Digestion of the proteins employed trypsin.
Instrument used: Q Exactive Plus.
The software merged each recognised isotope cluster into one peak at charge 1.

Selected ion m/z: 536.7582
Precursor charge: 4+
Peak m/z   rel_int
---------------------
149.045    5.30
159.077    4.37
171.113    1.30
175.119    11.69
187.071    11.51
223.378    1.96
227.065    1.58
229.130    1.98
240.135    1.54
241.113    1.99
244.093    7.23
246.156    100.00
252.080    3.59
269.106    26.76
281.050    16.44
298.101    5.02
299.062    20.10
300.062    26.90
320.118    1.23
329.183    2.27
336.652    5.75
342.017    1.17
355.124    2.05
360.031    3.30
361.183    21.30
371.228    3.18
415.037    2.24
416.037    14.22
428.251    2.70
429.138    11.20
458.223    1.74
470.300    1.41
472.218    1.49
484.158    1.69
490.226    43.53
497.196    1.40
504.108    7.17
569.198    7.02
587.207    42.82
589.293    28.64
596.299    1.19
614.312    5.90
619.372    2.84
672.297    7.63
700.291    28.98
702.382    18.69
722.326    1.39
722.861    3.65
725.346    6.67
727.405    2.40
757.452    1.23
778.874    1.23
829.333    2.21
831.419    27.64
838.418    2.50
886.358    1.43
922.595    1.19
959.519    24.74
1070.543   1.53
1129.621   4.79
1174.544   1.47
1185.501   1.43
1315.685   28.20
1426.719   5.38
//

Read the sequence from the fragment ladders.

The precursor is at m/z 536.7582, its charge is 4+, and its neutral mass is 2143.004 Da.

We read the y series from the C-terminus, starting from water plus a proton (19.018):
y1 175.119: +156.101 = R
y2 246.156: +71.037 = A
y3 361.183: +115.027 = D
y4 490.226: +129.043 = E
y5 589.293: +99.067 = V
y6 702.382: +113.089 = L/I
y7 831.419: +129.037 = E
y8 959.519: +128.100 = K
y10 1129.621: +170.102 = perhaps A + V, or G + L/I (order unknown)
y ion 1315.685: +186.064 = perhaps W, or A + D, or E + G (order unknown)
From the last y ion up to MH+: 828.33 = an open gap

From a start of one proton (1.007), the b ions read from the N-terminal end:
b2 269.106: +268.099 = perhaps H + M (order unknown)
b3 429.138: +160.032 = C(+57.02)
b5 587.207: +158.069 = perhaps A + S, or G + T (order unknown)
b6 700.291: +113.084 = L/I
b7 829.333: +129.042 = E
b8 886.358: +57.025 = G
b ion 1185.501: +299.143 = an open gap

Across the two ladders, b 886.358 to the complement of y 1129.621: 129.04 = E

These singly charged ions give only part of the sequence: [gap 268.099]C[+57.0215][gap 158.069]LEGE[gap 170.102]KELVEDAR. Each L may be isoleucine.

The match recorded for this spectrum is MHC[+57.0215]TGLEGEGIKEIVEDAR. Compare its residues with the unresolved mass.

268.099: MH, 268.099 by calculation
158.069: TG, 158.069 by calculation
170.102: GI, 170.106 by calculation
Peptide mass: 2143.004 Da (calculated).

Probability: 0.99
Assigned peaks:
y1+ +R	175.119
y2+ +A	246.156
y3+ +D	361.183
y4+ +E	490.226
y5+ +V	589.293
y6+ +I	702.382
y7+ +E	831.419
y8+ +K	959.519
y10+ +GI	1129.621
y12+ +GE	1315.685
y13++ +E	722.861
b2+ +MH	269.106
b3+ +C[+57.0215]	429.138
b5+ +TG	587.207
b6+ +L	700.291
b7+ +E	829.333
b8+ +G	886.358
b11+ +EGI	1185.501
y2-NH3+	229.130
y4-H2O+	472.218
y13-H2O+	1426.719
b5-H2O+	569.198
a2+	241.113
a6+	672.297
int(TG)	159.077
int(GL)	171.113
int(EG)	187.071
int(GEG)	244.093
int(IKE)	371.228
int(EGIK)	428.251
int(KEIV)	470.300